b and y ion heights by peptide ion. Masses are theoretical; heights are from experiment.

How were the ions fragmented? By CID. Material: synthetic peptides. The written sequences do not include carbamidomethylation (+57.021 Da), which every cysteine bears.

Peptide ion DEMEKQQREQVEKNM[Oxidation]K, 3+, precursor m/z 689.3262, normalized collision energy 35
781.409 | 1000 "y12 2+"; 829.894 | 877 "b13 2+"; 845.931 | 870 "y13 2+";
653.333 | 841 "y10 2+"; 911.451 | 806 "y14 2+"; 717.362 | 747 "y11 2+";
960.433 | 603 "b15 2+"; 245.077 | 419 "b2"; 886.915 | 403 "b14 2+";
765.846 | 380 "b12 2+"; 665.329 | 322 "y5"; 764.397 | 321 "y6";
505.160 | 318 "b4"; 587.761 | 314 "b9 2+"; 589.303 | 263 "y9 2+";
536.286 | 199 "y4"; 376.117 | 186 "b3"; 701.325 | 180 "b11 2+";
761.313 | 162 "b6"; 408.191 | 158 "y3"; 633.255 | 158 "b5";
523.240 | 137 "b8 2+"; 294.148 | 110 "y2"; 892.456 | 110 "y7";
889.372 | 88 "b7"; 446.731 | 61 "y7 2+"; 1021.498 | 48 "y8";
1174.516 | 43 "b9"; 1045.473 | 36 "b8"; 382.702 | 24 "y6 2+";
381.160 | 19 "b6 2+"; 1530.685 | 17 "b12"; 511.253 | 16 "y8 2+";
317.131 | 15 "b5 2+"; 1302.574 | 12 "b10"; 1401.643 | 12 "b11";
445.190 | 10 "b7 2+"; 333.168 | 9 "y5 2+"; 1177.599 | 6 "y9";
1561.812 | 4 "y12"

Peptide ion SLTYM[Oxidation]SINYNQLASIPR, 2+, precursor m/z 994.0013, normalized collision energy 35
1175.617 | 1000 "y10"; 472.288 | 508 "y4"; 898.510 | 506 "y8";
543.325 | 456 "y5"; 1375.733 | 343 "y12"; 1061.574 | 340 "y9";
1715.831 | 335 "b15"; 656.409 | 278 "y6"; 1515.715 | 232 "b13";
385.256 | 199 "y3"; 784.468 | 188 "y7"; 1089.492 | 156 "b9";
1444.678 | 149 "b12"; 1288.701 | 144 "y11"; 1602.747 | 113 "b14";
1331.594 | 104 "b11"; 1522.768 | 103 "y13"; 843.419 | 80 "y14 2+";
812.386 | 78 "b7"; 926.429 | 77 "b8"; 612.270 | 64 "b5";
1203.535 | 54 "b10"; 699.302 | 25 "b6"; 761.888 | 23 "y13 2+";
465.234 | 14 "b4"; 950.485 | 14 "y16 2+"; 1685.832 | 12 "y14";
1812.884 | 7 "b16"; 302.171 | 7 "b3"; 644.854 | 5 "y11 2+";
531.291 | 4 "y9 2+"; 688.370 | 4 "y12 2+"; 1786.879 | 3 "y15";
588.312 | 3 "y10 2+"

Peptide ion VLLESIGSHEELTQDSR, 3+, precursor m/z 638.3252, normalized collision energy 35
850.908 | 1000 "y15 2+"; 794.366 | 475 "y14 2+"; 729.845 | 210 "y13 2+";
606.284 | 129 "y5"; 907.450 | 113 "y16 2+"; 629.787 | 111 "y11 2+";
213.160 | 97 "b2"; 654.346 | 87 "b12 2+"; 262.151 | 72 "y2";
719.368 | 71 "y6"; 597.804 | 70 "b11 2+"; 505.237 | 68 "y4";
826.412 | 65 "b15 2+"; 686.329 | 65 "y12 2+"; 704.870 | 64 "b13 2+";
601.276 | 47 "y10 2+"; 655.403 | 45 "b6"; 455.286 | 44 "b4";
768.899 | 40 "b14 2+"; 557.760 | 39 "y9 2+"; 326.244 | 37 "b3";
1194.600 | 34 "b11"; 377.178 | 32 "y3"; 303.646 | 23 "y5 2+";
533.282 | 19 "b10 2+"; 542.318 | 19 "b5"; 360.188 | 19 "y6 2+";
712.424 | 18 "b7"; 1307.684 | 17 "b12"; 848.411 | 14 "y7";
869.928 | 12 "b16 2+"; 977.453 | 10 "y8"; 936.515 | 8 "b9";
799.456 | 7 "b8"; 489.230 | 6 "y8 2+"; 1065.557 | 6 "b10";
468.761 | 5 "b9 2+"; 1408.732 | 4 "b13"; 253.122 | 4 "y4 2+";
1258.566 | 2 "y11"; 1114.512 | 2 "y9"; 424.709 | 1 "y7 2+";
1201.544 | 1 "y10"; 1371.650 | 1 "y12"; 189.093 | 1 "y3 2+"

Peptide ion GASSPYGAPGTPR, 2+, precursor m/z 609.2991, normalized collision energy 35
527.294 | 1000 "y5"; 915.468 | 440 "y9"; 458.238 | 417 "y9 2+";
691.305 | 364 "b8"; 655.352 | 304 "y7"; 272.172 | 172 "y2";
501.754 | 152 "y10 2+"; 946.427 | 151 "b11"; 545.270 | 127 "y11 2+";
598.331 | 84 "y6"; 563.246 | 53 "b6"; 818.416 | 52 "y8";
303.130 | 36 "b4"; 580.788 | 32 "y12 2+"; 430.241 | 23 "y4";
373.219 | 21 "y3"; 1002.500 | 19 "y10"; 845.379 | 17 "b10";
788.357 | 13 "b9"; 400.183 | 12 "b5"; 1089.532 | 11 "y11";
409.711 | 8 "y8 2+"; 620.267 | 8 "b7"; 1043.479 | 7 "b12";
175.119 | 6 "y1"; 216.098 | 6 "b3"; 328.180 | 2 "y7 2+"

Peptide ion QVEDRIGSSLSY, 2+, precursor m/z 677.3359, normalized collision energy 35
586.799 | 1000 "b11 2+"; 269.113 | 383 "y2"; 1126.537 | 273 "y10";
1085.559 | 243 "b10"; 613.283 | 235 "y6"; 613.307 | 235 "y11 2+";
543.283 | 187 "b10 2+"; 469.229 | 169 "y4"; 741.389 | 158 "b6";
972.474 | 119 "b9"; 556.261 | 100 "y5"; 798.410 | 99 "b7";
997.495 | 98 "y9"; 382.197 | 93 "y3"; 726.367 | 87 "y7";
885.442 | 82 "b8"; 882.468 | 78 "y8"; 563.772 | 78 "y10 2+";
628.305 | 73 "b5"; 486.741 | 70 "b9 2+"; 357.177 | 50 "b3";
1172.591 | 46 "b11"; 228.134 | 37 "b2"; 443.225 | 29 "b8 2+";
472.204 | 11 "b4"; 371.198 | 7 "b6 2+"; 499.251 | 1 "y9 2+"

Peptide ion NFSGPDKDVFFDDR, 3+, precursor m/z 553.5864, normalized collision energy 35
699.310 | 1000 "y5"; 699.320 | 1000 "y12 2+"; 655.804 | 222 "y11 2+";
290.146 | 124 "y2"; 350.158 | 112 "y5 2+"; 480.725 | 95 "b9 2+";
960.442 | 90 "b9"; 262.119 | 89 "b2"; 405.173 | 83 "y3";
627.793 | 66 "b11 2+"; 861.374 | 30 "b8"; 276.624 | 29 "y4 2+";
175.119 | 24 "y1"; 685.307 | 23 "b12 2+"; 1107.510 | 17 "b10";
349.151 | 16 "b3"; 406.172 | 14 "b4"; 431.190 | 10 "b8 2+";
618.252 | 8 "b6"; 772.854 | 8 "y13 2+"; 521.254 | 7 "y8 2+";
399.693 | 7 "y6 2+"; 798.378 | 4 "y6"; 742.820 | 3 "b13 2+";
746.347 | 3 "b7"; 578.767 | 2 "y9 2+"; 203.090 | 2 "y3 2+";
913.405 | 2 "y7"; 552.241 | 1 "y4"; 373.677 | 1 "b7 2+";
1156.527 | 1 "y9"; 1041.500 | 1 "y8"